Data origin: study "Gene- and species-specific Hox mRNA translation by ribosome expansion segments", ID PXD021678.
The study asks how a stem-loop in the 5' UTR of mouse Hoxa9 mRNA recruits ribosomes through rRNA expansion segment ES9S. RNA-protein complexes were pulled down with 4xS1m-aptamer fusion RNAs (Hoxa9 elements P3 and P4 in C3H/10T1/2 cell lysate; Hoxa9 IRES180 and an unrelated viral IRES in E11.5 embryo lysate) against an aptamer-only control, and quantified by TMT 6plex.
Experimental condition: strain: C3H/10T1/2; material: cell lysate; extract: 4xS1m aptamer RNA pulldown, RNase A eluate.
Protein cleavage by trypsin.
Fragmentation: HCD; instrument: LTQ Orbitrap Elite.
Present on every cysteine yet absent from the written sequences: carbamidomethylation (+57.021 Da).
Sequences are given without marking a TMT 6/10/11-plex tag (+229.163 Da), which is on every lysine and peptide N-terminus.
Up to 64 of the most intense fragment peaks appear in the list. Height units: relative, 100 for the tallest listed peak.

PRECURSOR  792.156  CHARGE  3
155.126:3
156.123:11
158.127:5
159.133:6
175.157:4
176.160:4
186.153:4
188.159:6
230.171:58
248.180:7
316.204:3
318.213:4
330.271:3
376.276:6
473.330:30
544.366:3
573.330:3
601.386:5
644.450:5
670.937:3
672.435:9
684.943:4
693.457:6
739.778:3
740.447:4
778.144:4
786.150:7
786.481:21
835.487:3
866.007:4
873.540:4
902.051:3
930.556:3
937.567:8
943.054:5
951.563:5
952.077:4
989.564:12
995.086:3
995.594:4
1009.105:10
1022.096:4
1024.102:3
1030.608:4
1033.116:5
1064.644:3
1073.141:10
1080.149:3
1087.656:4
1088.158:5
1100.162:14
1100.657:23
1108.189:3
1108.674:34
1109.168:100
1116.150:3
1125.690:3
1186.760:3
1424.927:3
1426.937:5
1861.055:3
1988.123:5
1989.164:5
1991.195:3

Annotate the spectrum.
y1 +K = 376.28; y2 +P = 473.33; y3 +A = 544.37; y4 +G = 601.39; y6 +YA = 835.49; y8 +PG = 989.56; y9++ +R = 573.33; y13++ = 866.01; b2 +GK = 644.45; b7++ = 693.46; b13++ = 951.56; b7-NH3++ = 684.94; b13-NH3++ = 943.05; precursor-H2O+++ = 786.15; precursor-NH3+++ = 786.48; tag ion = 230.17

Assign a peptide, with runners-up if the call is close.
GKGKGNRPGYAGAPK
How sure: secure, 99%

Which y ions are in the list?
y1, y2, y3, y4, y6, y8, y9 and y13.

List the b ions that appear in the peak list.
b2, b7 and b13.

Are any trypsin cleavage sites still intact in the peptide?
2 in total, after K2 and K4.